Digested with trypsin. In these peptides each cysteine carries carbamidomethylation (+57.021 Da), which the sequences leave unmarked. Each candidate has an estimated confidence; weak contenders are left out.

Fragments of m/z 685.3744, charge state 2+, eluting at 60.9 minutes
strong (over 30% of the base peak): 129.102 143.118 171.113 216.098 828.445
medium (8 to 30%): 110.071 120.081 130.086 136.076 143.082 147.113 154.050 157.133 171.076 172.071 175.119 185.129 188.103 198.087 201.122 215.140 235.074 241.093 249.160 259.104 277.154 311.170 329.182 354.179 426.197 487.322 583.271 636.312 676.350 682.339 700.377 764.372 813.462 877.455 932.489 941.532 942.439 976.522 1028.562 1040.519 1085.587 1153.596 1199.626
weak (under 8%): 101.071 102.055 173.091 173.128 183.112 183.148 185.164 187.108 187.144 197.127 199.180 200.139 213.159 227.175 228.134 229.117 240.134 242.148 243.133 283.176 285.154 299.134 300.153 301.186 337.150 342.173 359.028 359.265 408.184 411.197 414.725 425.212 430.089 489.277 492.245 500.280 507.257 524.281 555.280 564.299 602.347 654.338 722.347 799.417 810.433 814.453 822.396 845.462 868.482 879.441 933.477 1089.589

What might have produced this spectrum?
- AVNGSLPEDGALVK (90%)

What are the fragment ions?
828.445	y8
143.118	a2
129.102	y1-H2O
171.113	b2
147.113	y1
241.093	internal NGS-H2O
941.532	y9
1085.587	y11
583.271	internal PEDGAL
1199.626	y12
259.104	internal NGS
130.086	y1-NH3
487.322	y5
1028.562	y10
414.725	y8 2+
242.148	internal GAL
285.154	b3
602.347	y6
411.197	b5-H2O
524.281	b6-H2O
810.433	y8-H2O
102.055	immonium E
342.173	b4
359.265	y3
Another precursor seems to contribute: NTLYLQM(ox)NSLR/2 at m/z 684.85, with y1 175.119, b2 216.098, b3 329.182, y4 489.277, b4 492.245, y5 636.312, y6 764.372, y7 877.455, y8 1040.519, y9 1153.596